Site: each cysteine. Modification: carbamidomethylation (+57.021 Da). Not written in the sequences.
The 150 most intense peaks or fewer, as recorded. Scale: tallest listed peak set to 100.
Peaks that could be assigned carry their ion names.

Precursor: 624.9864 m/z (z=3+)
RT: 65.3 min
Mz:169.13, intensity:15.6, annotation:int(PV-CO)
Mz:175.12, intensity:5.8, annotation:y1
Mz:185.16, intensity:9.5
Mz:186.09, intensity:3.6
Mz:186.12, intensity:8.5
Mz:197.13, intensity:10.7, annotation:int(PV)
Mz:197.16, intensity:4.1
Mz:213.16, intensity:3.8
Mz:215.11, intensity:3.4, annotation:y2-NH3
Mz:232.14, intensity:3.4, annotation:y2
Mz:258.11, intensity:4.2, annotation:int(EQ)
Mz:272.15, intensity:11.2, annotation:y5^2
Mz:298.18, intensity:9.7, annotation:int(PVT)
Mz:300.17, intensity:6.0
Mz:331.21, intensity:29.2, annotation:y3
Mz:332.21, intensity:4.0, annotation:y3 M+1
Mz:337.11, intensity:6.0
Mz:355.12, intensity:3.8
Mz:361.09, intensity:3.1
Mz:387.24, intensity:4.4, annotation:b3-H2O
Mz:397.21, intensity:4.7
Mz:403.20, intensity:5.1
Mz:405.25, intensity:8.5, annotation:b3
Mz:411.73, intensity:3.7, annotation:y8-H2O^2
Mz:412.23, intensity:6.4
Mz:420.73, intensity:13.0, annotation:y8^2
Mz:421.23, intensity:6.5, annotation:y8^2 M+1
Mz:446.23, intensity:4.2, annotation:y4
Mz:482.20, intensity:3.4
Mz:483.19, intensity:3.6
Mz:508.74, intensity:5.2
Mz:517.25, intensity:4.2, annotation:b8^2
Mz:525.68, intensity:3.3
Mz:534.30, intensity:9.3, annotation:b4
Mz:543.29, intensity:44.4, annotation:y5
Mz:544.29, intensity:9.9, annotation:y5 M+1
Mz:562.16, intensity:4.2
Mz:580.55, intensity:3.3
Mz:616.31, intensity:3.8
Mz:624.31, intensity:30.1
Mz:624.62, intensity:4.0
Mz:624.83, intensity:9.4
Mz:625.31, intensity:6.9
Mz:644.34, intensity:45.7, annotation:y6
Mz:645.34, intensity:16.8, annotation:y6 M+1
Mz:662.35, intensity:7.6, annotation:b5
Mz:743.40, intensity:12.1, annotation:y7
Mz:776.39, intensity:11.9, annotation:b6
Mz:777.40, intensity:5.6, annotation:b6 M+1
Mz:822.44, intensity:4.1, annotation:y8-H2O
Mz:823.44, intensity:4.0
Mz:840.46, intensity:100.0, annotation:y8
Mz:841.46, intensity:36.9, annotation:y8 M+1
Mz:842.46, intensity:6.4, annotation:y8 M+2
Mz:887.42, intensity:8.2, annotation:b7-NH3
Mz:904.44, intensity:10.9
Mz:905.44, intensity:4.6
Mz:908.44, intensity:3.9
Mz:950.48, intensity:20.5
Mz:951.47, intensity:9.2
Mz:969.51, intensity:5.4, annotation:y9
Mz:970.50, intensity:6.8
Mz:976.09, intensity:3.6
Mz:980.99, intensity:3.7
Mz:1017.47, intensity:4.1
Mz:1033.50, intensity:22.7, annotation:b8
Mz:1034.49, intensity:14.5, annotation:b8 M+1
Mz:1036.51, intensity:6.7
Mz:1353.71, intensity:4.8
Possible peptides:
1. KYLEQNQEPVTPDVGR, secure
PTMs: none
Monoisotopic mass: 1871.9377 Da
Error: -0.2 ppm
Explained intensity: 69%
Protein's organism: Aquifex aeolicus
Stretches of unproven order: K1-L3

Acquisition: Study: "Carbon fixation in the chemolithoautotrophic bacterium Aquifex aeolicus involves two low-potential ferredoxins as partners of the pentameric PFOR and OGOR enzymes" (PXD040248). This sample is of Aquifex aeolicus origin. The sample: strain: VF5; material: cells; medium: SME mineral medium with H2/CO2 and thiosulfate; time: late exponential phase; extract: soluble fraction. Cleaved with trypsin. Fragment spectra were generated by HCD and measured on Q Exactive.